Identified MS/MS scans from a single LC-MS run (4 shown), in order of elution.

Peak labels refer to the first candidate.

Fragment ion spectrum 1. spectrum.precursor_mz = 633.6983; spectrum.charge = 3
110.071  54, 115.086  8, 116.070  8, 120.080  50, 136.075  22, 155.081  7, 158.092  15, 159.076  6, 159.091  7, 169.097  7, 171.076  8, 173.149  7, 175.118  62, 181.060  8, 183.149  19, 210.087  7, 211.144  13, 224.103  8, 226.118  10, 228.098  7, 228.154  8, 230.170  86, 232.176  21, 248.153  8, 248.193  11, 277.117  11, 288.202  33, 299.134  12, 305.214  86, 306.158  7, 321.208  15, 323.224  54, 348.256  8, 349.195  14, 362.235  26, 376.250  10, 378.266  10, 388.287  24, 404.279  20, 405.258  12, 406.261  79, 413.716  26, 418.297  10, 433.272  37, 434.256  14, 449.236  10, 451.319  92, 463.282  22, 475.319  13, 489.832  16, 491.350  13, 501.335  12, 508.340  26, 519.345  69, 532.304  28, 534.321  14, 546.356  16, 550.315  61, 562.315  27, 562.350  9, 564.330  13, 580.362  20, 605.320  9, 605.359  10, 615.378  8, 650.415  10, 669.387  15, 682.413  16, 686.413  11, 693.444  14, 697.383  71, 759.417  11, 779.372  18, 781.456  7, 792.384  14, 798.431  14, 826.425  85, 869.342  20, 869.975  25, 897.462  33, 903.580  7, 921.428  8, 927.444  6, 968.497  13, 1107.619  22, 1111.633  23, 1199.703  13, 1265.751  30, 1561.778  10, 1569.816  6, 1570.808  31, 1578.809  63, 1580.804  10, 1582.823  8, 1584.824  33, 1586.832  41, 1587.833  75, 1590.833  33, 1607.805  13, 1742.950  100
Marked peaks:
158.092 y1-NH3
175.118 y1
305.214 cleaved tag
306.158 y2
433.272 b1
489.832 b3(2+)
546.356 b2
682.413 b6(2+)
792.384 y6
921.428 y7
Likeliest peptide: [TMTpro]-QLK[TMTpro]EQQMVMR (prob. 90%)
Precursor error: +0.2 ppm

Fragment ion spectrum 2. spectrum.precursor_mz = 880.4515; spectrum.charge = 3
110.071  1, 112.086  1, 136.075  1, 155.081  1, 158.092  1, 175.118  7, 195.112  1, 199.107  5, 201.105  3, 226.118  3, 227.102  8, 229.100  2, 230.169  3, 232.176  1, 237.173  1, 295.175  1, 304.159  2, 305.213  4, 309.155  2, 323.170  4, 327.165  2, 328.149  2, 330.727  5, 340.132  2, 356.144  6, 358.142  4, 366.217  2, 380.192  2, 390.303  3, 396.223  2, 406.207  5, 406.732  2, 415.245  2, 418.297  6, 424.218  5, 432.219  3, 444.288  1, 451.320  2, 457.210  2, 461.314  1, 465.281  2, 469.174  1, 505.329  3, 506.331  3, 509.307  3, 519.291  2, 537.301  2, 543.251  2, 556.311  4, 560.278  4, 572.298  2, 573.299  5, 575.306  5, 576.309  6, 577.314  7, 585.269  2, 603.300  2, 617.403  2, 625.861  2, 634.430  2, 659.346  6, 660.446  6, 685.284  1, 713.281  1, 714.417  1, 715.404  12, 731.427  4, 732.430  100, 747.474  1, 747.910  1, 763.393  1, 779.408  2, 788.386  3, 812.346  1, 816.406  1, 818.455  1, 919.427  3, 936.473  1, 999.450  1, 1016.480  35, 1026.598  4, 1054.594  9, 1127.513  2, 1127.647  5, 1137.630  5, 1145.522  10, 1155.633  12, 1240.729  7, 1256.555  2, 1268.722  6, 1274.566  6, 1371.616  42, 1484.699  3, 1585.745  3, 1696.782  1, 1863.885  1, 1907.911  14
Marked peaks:
112.086 immonium R-NH3
158.092 y1-NH3
175.118 y1
195.112 int. PP
199.107 int. PE-CO
201.105 int. PM-CO
226.118 int. PQ
227.102 int. PE
229.100 int. PM
304.159 y2
305.213 cleaved tag
309.155 int. PQT-H2O
323.170 int. PPQ
327.165 int. PQT
340.132 int. EPM-H2O
356.144 int. PEE
358.142 int. EPM
406.732 b5-NH3(2+)
415.245 b5(2+)
424.218 int. PPQT
432.219 y4
457.210 int. PMEV
461.314 b1
519.291 b7-NH3(2+)
537.301 int. PPQTL
543.251 y5-NH3
560.278 y5
585.269 int. PMEVQ
617.403 b3
625.861 b9-H2O(2+)
659.346 y6
713.281 int. PEEPME
714.417 b4-H2O
715.404 b4-NH3
732.430 b4
747.910 b11(2+)
788.386 y7
919.427 y8
999.450 y9-NH3
1016.480 y9
1026.598 a7
1054.594 b7
1127.513 y10-H2O
1127.647 a8
1137.630 b8-H2O
1145.522 y10
1155.633 b8
1240.729 a9
1256.555 y11-H2O
1268.722 b9
1274.566 y11
1371.616 y12
1484.699 y13
1585.745 y14
1696.782 y15-NH3
1907.911 y17
Likeliest peptide: [TMTpro]-RVGDPPQTLPEEPMEVQGAER (prob. 99%)
Precursor error: -0.7 ppm

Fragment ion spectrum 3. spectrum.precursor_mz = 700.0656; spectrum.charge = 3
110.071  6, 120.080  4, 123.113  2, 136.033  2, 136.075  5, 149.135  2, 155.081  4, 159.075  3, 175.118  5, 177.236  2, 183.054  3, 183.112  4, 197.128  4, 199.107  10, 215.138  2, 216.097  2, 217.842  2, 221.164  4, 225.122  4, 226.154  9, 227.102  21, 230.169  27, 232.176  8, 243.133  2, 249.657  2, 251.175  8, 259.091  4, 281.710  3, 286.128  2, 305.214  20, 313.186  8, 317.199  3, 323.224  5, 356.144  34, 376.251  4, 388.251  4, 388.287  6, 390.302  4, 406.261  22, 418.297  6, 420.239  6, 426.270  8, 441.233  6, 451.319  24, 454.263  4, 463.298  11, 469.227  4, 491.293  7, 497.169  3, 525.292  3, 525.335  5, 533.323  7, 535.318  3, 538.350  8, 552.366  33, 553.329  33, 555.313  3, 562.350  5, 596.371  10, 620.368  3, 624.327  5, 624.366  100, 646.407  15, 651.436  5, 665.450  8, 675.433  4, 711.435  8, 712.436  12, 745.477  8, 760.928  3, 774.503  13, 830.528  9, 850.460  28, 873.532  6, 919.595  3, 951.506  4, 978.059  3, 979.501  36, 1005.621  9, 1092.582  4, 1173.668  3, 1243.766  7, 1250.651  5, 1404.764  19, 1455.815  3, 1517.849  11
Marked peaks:
305.214 cleaved tag
420.239 b1
451.319 y1
533.323 b2
538.350 y2
646.407 b3
651.436 y3
745.477 b4
873.532 b5
Likeliest peptide: [TMTpro]-DLLVQQASQC[Carbamidomethyl]LSK[TMTpro] (prob. 90%)
Precursor error: +0.0 ppm

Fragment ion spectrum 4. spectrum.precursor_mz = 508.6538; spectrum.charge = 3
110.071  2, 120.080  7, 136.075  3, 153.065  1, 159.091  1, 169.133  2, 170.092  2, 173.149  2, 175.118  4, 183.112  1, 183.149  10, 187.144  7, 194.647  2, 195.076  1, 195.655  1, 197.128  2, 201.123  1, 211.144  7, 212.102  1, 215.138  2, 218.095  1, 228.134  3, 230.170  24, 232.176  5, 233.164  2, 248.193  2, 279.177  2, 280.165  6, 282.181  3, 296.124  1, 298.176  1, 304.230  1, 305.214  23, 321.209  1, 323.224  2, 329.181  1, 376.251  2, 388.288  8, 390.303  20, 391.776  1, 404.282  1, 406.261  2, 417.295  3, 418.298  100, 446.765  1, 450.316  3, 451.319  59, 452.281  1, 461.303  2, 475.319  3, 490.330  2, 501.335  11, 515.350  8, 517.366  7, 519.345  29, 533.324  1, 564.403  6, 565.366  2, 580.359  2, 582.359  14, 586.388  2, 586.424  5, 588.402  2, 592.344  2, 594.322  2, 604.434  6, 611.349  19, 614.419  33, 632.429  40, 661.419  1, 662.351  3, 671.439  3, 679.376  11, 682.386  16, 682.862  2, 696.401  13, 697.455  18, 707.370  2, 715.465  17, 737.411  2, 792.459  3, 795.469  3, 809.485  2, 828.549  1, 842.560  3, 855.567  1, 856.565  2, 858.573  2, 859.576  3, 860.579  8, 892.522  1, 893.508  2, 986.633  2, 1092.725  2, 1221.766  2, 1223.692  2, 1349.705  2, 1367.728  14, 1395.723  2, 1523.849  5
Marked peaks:
169.133 int. PV-CO
183.112 int. VT-H2O
187.144 int. TL-CO
197.128 int. PV
201.123 int. VT
215.138 int. TL
228.134 int. LN
280.165 int. PVT-H2O
298.176 int. PVT
305.214 cleaved tag
329.181 int. TLN
390.303 a1
418.298 b1
446.765 y5-H2O(2+)
451.319 y1
515.350 b2
582.359 y2
586.424 a3
614.419 b3
679.376 y3-NH3
696.401 y3
697.455 b4-H2O
715.465 b4
792.459 y4-NH3
809.485 y4
828.549 b5
892.522 y5-H2O
893.508 y5-NH3
Likeliest peptide: [TMTpro]-IPVTLNMK[TMTpro] (prob. 98%)
Precursor error: -0.4 ppm

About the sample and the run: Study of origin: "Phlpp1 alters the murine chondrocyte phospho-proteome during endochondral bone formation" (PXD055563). The material is from Mus musculus. The sample: material: chondrocytes; extract: total protein (unenriched); fraction: 11. Digestion: trypsin. The experiment used Orbitrap Fusion Lumos as its mass spectrometer.